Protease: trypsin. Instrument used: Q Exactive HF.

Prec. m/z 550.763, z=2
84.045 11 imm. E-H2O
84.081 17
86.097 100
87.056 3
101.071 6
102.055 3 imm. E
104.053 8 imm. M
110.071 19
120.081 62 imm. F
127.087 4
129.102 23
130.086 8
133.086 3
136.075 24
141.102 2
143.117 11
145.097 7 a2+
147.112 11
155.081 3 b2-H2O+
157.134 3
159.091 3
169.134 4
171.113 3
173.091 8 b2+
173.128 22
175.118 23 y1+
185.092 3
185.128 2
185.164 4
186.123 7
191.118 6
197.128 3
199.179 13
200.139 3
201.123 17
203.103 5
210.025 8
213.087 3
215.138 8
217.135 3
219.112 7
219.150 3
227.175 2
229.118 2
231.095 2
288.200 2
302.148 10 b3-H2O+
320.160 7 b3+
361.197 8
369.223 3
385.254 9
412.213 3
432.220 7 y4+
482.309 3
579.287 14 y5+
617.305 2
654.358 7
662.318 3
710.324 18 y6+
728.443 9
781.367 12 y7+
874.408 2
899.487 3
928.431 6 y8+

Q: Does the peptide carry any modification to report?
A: Nope.

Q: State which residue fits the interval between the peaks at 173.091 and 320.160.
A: The spacing of 147.069 matches phenylalanine (F), whose residue mass is 147.068.

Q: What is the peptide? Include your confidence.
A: ATFAMFGAER
Posterior probability: 0.99

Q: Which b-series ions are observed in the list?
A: b2 and b3.